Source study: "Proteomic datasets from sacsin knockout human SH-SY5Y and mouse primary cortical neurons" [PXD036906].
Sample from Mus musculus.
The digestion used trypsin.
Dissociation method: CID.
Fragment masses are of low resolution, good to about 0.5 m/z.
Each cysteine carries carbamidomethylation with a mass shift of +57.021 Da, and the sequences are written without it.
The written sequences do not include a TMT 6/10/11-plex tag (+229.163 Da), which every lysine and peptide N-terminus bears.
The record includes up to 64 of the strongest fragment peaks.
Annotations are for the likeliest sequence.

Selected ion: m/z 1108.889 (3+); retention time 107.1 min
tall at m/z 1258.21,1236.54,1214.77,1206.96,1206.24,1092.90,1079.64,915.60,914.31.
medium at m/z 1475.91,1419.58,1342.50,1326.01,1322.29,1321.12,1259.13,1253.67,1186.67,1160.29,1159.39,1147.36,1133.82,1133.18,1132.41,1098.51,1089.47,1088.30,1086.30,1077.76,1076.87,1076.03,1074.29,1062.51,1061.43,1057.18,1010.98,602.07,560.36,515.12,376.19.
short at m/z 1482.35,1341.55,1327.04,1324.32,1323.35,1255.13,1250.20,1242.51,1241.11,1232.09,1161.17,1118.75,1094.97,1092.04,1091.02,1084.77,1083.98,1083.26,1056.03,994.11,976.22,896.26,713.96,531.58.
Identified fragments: 376.19 [y(1)], 560.36 [y(3)], 914.31 [y(7)], 1061.43 [y(8)], 1083.26 [y(16)^2+], 1088.30 [b(8)], 1159.39 [b(9)], 1482.35 [b(11)], 1076.03 [b(16)^2+], 1132.41 [b(17)^2+], 1206.24 [b(18)^2+], 1419.58 [y(11)-NH3], 1074.29 [y(16)-H2O^2+], 1089.47 [b(8) 13C]
Match: IEQLCSGAAYCQFMDM(+15.99)LFPGSIALK
Est. probability: 60%
Other contenders: IEQLCSGAAYCQFM(+15.99)DMLFPGSIALK 30%
The peaks do not settle the modification site.
Measured neutral mass: 3323.645 Da